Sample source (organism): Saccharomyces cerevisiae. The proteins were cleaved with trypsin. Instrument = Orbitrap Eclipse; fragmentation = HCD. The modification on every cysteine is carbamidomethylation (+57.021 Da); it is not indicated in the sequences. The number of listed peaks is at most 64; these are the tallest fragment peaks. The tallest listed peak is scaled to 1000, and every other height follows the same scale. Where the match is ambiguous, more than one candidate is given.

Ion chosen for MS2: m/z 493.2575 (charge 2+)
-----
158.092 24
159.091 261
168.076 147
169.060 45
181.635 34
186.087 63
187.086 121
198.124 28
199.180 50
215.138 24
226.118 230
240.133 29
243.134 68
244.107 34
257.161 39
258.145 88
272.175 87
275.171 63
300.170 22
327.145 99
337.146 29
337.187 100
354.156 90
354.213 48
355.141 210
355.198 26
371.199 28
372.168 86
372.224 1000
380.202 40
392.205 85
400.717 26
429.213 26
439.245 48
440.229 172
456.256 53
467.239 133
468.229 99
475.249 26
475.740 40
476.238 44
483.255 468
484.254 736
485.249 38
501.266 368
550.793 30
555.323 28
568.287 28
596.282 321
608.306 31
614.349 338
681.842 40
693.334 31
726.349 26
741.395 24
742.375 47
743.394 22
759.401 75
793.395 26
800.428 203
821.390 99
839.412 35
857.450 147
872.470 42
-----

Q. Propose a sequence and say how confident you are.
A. QGWIEPQK
Reliability: 99%

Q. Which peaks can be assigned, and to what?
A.
275.171 → y2
372.224 → y3
501.266 → y4
614.349 → y5
800.428 → y6
400.717 → y6^2
857.450 → y7
186.087 → b2
372.168 → b3
485.249 → b4
257.161 → y2-H2O
258.145 → y2-NH3
354.213 → y3-H2O
355.198 → y3-NH3
483.255 → y4-H2O
392.205 → y6-NH3^2
168.076 → b2-H2O
169.060 → b2-NH3
354.156 → b3-H2O
355.141 → b3-NH3
467.239 → b4-H2O
596.282 → b5-H2O
693.334 → b6-H2O
821.390 → b7-H2O
158.092 → a2
484.254 → precursor-H2O^2
198.124 → internal-PQ-CO
215.138 → internal-IE-CO
226.118 → internal-PQ
243.134 → internal-IE
244.107 → internal-GW
272.175 → internal-WI-CO
300.170 → internal-WI
429.213 → internal-WIE
159.091 → imm(W)

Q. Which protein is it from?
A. Nucleus-vacuole junction protein 1 (NVJ1, P38881), residues 34 to 41.

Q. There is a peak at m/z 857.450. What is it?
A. The annotation at m/z 857.450 is y7, which stands for the last 7 residues (GWIEPQK), charge 1+.

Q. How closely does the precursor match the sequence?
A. Calculated m/z 493.2587 implies an error of -2.5 ppm.

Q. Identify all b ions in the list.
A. b2, b3 and b4.